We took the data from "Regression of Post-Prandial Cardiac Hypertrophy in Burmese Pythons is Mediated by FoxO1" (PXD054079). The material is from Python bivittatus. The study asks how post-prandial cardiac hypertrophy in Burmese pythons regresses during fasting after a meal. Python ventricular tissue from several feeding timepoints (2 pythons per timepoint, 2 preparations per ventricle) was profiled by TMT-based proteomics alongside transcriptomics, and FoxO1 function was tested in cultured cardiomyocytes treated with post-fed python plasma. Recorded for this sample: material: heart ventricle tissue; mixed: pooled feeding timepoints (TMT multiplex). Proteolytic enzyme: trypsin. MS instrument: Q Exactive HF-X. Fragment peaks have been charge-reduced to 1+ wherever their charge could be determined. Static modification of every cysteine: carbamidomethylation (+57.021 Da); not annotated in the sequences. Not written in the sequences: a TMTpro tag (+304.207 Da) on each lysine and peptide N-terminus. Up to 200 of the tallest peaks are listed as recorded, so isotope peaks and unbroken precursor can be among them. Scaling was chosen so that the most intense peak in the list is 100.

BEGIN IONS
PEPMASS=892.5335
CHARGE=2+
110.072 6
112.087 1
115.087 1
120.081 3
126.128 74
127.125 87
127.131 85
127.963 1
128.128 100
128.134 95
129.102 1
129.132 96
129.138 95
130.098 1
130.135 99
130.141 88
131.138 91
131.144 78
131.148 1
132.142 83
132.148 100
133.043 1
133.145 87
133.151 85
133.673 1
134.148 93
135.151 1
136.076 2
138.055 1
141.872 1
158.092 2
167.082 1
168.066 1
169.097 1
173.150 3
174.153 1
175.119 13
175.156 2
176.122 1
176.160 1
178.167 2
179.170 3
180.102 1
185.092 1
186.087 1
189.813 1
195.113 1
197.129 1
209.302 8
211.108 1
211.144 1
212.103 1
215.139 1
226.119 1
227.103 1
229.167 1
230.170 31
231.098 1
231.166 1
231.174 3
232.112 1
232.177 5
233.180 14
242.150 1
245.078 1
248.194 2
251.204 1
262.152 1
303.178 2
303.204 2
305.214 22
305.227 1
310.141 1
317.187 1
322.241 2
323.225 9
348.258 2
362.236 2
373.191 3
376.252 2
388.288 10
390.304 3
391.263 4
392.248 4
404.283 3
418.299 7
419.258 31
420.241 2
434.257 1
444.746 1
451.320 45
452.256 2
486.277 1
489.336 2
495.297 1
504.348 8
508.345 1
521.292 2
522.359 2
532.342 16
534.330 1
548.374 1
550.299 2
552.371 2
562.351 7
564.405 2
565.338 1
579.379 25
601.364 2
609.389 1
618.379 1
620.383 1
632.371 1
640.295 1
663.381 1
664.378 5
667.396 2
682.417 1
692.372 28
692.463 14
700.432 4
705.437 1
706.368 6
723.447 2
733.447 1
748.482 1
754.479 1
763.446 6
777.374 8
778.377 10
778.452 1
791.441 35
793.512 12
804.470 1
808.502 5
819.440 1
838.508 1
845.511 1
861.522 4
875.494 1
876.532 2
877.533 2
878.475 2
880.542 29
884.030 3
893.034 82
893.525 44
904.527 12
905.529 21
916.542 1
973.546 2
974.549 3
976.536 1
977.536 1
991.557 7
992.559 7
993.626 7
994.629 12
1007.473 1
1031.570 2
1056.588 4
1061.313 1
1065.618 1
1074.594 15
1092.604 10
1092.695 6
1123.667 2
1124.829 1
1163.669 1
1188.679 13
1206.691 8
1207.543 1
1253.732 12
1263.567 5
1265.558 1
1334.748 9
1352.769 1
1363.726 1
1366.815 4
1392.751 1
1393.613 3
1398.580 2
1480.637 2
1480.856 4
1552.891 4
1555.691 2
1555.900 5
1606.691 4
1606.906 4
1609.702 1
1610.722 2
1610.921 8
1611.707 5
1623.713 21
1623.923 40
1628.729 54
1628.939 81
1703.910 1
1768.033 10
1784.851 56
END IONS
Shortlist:
1) NICVLSTIQK, probability 0.99
Formula: C66[13C]14H140N16[15N]4O22S | Calculated monoisotopic mass: 1783.0523 Da | Matched intensity: 69% | Cleavages seen: 9 of 9 | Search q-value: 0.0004 | Source protein: WD repeat domain phosphoinositide-interacting protein 1 isoform X1 (WIPI1, A0A9F2N9S2) | Protein positions: 314-323 | Residues whose order the peaks leave open: none
Peak assignments: 451.320 y1, 579.379 y2, 692.463 y3, 793.512 y4, 880.542 y5, 993.626 y6, 1092.695 y7, 419.258 b1, 532.342 b2, 692.372 b3, 791.441 b4, 904.527 b5, 991.557 b6, 1092.604 b7, 562.351 y2-NH3, 973.546 b6-H2O, 1074.594 b7-H2O, 391.263 a1, 504.348 a2, 664.378 a3, 763.446 a4, 876.532 a5, 373.191 ICV internal, 486.277 ICVL internal, 133.043 immonium C(cam), 305.214 whole tag, 126.128 reporter ion, 127.125 reporter ion, 127.131 reporter ion, 128.128 reporter ion, 128.134 reporter ion, 129.132 reporter ion, 129.138 reporter ion, 130.135 reporter ion, 130.141 reporter ion, 131.138 reporter ion, 131.144 reporter ion, 131.148 reporter ion, 132.142 reporter ion, 132.148 reporter ion, 133.145 reporter ion, 133.151 reporter ion, 134.148 reporter ion, 135.151 reporter ion, 877.533 a5 13C, 992.559 b6 13C